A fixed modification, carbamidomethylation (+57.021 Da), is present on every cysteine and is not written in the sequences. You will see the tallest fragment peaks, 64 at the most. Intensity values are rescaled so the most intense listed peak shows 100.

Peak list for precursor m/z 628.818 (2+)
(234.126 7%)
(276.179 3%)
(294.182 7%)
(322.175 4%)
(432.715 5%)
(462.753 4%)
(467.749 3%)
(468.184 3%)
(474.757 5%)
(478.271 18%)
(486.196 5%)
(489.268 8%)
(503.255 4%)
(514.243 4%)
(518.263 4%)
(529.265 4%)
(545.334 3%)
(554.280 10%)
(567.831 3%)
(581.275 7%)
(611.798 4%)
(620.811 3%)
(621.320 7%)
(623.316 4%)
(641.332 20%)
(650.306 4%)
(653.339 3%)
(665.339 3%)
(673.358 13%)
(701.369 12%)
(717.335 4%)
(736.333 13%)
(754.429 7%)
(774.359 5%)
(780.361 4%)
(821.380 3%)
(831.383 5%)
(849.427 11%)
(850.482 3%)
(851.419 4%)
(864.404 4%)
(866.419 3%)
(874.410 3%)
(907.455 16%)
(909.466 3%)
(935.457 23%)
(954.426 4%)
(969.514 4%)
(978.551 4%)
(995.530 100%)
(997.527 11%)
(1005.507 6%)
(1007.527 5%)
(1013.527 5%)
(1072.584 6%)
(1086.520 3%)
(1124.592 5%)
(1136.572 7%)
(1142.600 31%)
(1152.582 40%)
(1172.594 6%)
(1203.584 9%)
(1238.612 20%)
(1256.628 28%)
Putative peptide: NFAT(-18.01)SLYSMIK [0.50]; else NFATS(-18.01)LYSMIK [0.35]
Neutral mass: 1255.621 Da
Interpreted peaks, assuming the first:
234.126 → a2
462.753 → y8 2+
478.271 → y4
486.196 → b5-NH3
489.268 → y9-H2O 2+
623.316 → y5-H2O
641.332 → y5
754.429 → y6
866.419 → b8
907.455 → y8-NH3
995.530 → y9
1124.592 → y10-H2O
1142.600 → y10

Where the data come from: Sample origin: Homo sapiens. The proteins were cleaved with trypsin. Instrument used: maXis.